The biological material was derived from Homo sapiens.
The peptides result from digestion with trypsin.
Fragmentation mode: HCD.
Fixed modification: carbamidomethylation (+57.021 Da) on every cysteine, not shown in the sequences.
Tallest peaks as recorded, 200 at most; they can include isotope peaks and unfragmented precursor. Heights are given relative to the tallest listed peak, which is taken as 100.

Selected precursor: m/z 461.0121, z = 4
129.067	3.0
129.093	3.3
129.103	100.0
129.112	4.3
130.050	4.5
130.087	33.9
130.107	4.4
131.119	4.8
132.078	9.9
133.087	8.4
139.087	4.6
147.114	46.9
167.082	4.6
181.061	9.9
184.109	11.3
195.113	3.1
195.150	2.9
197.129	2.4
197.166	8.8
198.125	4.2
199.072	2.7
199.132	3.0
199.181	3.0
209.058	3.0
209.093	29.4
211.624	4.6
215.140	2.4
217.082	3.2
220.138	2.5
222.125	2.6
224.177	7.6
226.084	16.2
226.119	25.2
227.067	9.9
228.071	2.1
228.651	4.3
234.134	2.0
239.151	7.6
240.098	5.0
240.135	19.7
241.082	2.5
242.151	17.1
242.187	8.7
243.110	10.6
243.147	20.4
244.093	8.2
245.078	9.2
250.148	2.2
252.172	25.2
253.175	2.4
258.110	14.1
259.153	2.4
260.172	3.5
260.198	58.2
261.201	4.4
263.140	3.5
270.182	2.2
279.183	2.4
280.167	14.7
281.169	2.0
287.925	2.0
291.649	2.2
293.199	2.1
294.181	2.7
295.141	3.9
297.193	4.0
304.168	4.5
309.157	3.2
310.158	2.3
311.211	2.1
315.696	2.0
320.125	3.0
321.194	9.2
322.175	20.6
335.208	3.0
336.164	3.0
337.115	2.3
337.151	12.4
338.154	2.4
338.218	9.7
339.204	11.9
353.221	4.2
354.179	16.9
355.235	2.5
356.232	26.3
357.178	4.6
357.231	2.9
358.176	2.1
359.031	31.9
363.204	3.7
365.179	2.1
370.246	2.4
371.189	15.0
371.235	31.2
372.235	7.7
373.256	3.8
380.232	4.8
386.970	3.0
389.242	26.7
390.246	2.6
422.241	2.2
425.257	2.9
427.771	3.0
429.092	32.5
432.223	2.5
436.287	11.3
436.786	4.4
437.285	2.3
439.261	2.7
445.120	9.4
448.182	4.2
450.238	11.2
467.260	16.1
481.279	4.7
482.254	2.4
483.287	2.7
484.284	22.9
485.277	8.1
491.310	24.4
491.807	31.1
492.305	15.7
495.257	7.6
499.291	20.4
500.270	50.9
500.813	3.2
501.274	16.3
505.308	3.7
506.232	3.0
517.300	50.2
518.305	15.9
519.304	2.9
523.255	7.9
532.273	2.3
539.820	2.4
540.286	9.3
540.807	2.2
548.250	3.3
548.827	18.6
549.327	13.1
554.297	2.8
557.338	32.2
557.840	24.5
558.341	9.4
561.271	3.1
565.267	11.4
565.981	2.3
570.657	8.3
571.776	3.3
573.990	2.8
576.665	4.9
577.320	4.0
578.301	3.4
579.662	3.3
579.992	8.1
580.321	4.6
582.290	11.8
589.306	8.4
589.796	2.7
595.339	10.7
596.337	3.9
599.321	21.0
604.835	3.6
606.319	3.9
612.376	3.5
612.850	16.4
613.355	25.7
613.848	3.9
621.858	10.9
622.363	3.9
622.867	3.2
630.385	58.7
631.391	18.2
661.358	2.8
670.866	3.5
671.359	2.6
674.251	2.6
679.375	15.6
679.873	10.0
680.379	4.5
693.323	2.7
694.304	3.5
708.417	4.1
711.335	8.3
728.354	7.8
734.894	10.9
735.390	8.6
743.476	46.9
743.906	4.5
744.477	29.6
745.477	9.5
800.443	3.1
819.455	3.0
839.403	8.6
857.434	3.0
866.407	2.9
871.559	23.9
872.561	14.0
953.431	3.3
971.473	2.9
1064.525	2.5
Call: NKLQDENQKLLQELK, very high
Modifications: none
Chemical formula: C79H137N23O27
Precursor error: +7.5 ppm
Protein: Deuterosome assembly protein 1 (DEUP1, Q05D60)
Location: 242-256
Species: Homo sapiens
Fragment assignments:
129.103  y1-H2O
130.087  y1-NH3
147.114  y1
217.082  DE-CO internal
226.119  b2-NH3
227.067  DE-H2O internal
228.071  DE-H2O internal M+1
234.134  b4-NH3^2
240.098  QE-H2O internal
242.151  LQ internal
242.187  y2-H2O
243.110  NQ internal
243.147  b2
244.093  QD internal
245.078  DE internal
250.148  y4-H2O^2
258.110  QE internal
259.153  y4^2
260.198  y2
261.201  y2 M+1
291.649  b5-NH3^2
315.696  y5^2
338.218  b3-H2O
339.204  b3-NH3
355.235  LLQ internal
356.232  b3
357.178  LQD internal
370.246  KLQ internal
371.235  y3-H2O
372.235  y3-H2O M+1
389.242  y3
390.246  y3 M+1
427.771  y7-NH3^2
436.287  y7^2
436.786  y7^2 M+1
437.285  y7^2 M+2
467.260  b4-NH3
485.277  KLQD internal
491.310  y8-H2O^2
491.807  y8-NH3^2
492.305  y8-NH3^2 M+1
499.291  y4-H2O
500.270  y4-NH3
501.274  y4-NH3 M+1
517.300  y4
518.305  y4 M+1
519.304  y4 M+2
548.827  y9-NH3^2
549.327  y9-NH3^2 M+1
557.338  y9^2
557.840  y9^2 M+1
558.341  y9^2 M+2
582.290  b5-NH3
599.321  b5
606.319  b10^2
612.376  y5-H2O
612.850  y10-H2O^2
613.355  y5-NH3
621.858  y10^2
622.363  y10^2 M+1
622.867  y10^2 M+2
630.385  y5
631.391  y5 M+1
670.866  y11-NH3^2
679.375  y11^2
679.873  y11^2 M+1
680.379  y11^2 M+2
711.335  b6-NH3
728.354  b6
734.894  y12-NH3^2
735.390  y12-NH3^2 M+1
743.476  y6
744.477  y6 M+1
745.477  y6 M+2
871.559  y7
872.561  y7 M+1
953.431  b8-NH3